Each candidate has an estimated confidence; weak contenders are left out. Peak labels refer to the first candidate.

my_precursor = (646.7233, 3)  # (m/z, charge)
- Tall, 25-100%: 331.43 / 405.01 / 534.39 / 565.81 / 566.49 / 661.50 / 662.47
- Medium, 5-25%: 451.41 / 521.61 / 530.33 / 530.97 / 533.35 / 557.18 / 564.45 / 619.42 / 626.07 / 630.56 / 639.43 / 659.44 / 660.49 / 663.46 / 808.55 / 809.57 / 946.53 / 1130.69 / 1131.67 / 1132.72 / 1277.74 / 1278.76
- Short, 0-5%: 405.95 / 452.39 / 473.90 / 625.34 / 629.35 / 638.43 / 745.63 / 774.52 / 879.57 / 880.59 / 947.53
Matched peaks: 331.43 (y3++); 405.01 (y4++); 451.41 (y1); 452.39 (y1 isotope); 473.90 (b7++); 530.33 (b8++); 564.45 (y2); 565.81 (b9++); 630.56 (b10-H2O++); 639.43 (b10++); 659.44 (b4); 661.50 (y3); 662.47 (y3 isotope); 774.52 (b5); 808.55 (y4); 879.57 (y5); 946.53 (b7); 947.53 (b7 isotope); 1130.69 (b9); 1131.67 (b9 isotope); 1277.74 (b10)
Sequence: (+304.21)-VAAIDN(+0.98)GLAFPLK(+304.21)
Est. probability: 0.95
Modifications: a TMTpro tag on the N-terminus, deamidation on N6 and a TMTpro tag on K13 | Molecular formula: C78[13C]14H150N16[15N]4O24 | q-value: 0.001 | Protein's organism: Rattus norvegicus | Precursor neutral mass: 1937.148 Da

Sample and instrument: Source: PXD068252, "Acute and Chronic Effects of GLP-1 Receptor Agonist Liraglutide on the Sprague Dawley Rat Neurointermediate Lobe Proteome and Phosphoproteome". Organism: Rattus norvegicus. Trypsin digestion, TMTpro 16-plex labelling, high pH reversed-phase fractionation (20 fractions), optional TiO2/FeNTA phosphopeptide enrichment, nano-LC-MS/MS on Orbitrap Fusion Lumos. Sample conditions: material: neurointermediate lobe of pituitary; strain: Sprague Dawley; fraction: 12. Enzymatic digestion was performed using trypsin. The instrument was Orbitrap Fusion Lumos, and the fragmentation method was CID. MS2 resolution: low (0.5 m/z tolerance).